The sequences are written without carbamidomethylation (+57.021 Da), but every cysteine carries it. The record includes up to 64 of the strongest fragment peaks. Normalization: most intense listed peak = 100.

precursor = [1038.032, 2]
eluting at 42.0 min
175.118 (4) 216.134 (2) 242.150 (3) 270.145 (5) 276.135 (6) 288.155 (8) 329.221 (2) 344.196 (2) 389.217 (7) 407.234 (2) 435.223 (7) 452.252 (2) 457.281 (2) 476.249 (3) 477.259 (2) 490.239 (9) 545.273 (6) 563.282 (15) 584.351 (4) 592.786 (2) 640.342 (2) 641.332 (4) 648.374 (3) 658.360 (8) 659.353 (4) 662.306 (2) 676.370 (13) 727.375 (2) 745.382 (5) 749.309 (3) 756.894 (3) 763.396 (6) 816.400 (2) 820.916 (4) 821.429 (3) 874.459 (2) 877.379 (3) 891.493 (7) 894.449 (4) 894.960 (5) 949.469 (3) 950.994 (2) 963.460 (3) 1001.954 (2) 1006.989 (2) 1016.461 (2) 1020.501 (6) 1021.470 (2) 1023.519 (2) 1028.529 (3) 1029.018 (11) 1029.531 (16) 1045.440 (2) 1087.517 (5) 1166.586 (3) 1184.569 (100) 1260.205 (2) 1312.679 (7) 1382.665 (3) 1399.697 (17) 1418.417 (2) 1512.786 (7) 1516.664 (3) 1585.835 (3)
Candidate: SSIFQISKPPLQSGDWER
Est. probability: 0.99
Modified residues: none
Chemical formula: C93H143N25O29
Calculated monoisotopic mass: 2074.0484 Da
Intensity explained: 80%
Bond coverage: 11 of 17
Measured neutral mass: 2074.049 Da
Explained peaks:
175.118 (4)[y1] 216.134 (2)[internal-SK] 242.150 (3)[internal-QI] 270.145 (5)[b3-H2O] 276.135 (6)[internal-FQ] 288.155 (8)[b3] 329.221 (2)[unknown] 344.196 (2)[unknown] 389.217 (7)[internal-IFQ] 407.234 (2)[unknown] 435.223 (7)[b4] 452.252 (2)[unknown] 457.281 (2)[unknown] 476.249 (3)[internal-SIFQ] 477.259 (2)[unknown] 490.239 (9)[y3] 545.273 (6)[b5-H2O] 563.282 (15)[b5] 584.351 (4)[unknown] 592.786 (2)[y10++] 640.342 (2)[unknown] 641.332 (4)[unknown] 648.374 (3)[a6] 658.360 (8)[b6-H2O] 659.353 (4)[unknown] 662.306 (2)[unknown] 676.370 (13)[b6] 727.375 (2)[b14-NH3++] 745.382 (5)[b7-H2O] 749.309 (3)[y6] 756.894 (3)[y13++] 763.396 (6)[b7] 816.400 (2)[unknown] 820.916 (4)[y14++] 821.429 (3)[unknown] 874.459 (2)[b8-NH3] 877.379 (3)[y7] 891.493 (7)[b8] 894.449 (4)[y15++] 894.960 (5)[unknown] 949.469 (3)[unknown] 950.994 (2)[b17++] 963.460 (3)[unknown] 1001.954 (2)[unknown] 1006.989 (2)[unknown] 1016.461 (2)[unknown] 1020.501 (6)[unknown] 1021.470 (2)[unknown] 1023.519 (2)[unknown] 1028.529 (3)[unknown] 1029.018 (11)[precursor-H2O++] 1029.531 (16)[precursor-NH3++] 1045.440 (2)[unknown] 1087.517 (5)[y9] 1166.586 (3)[unknown] 1184.569 (100)[y10] 1260.205 (2)[unknown] 1312.679 (7)[y11] 1382.665 (3)[y12-NH3] 1399.697 (17)[y12] 1418.417 (2)[unknown] 1512.786 (7)[y13] 1516.664 (3)[unknown] 1585.835 (3)[b15]

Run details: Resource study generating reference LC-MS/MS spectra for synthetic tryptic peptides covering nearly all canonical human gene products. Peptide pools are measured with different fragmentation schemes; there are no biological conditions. Fragmentation | HCD. Source: synthetic peptides.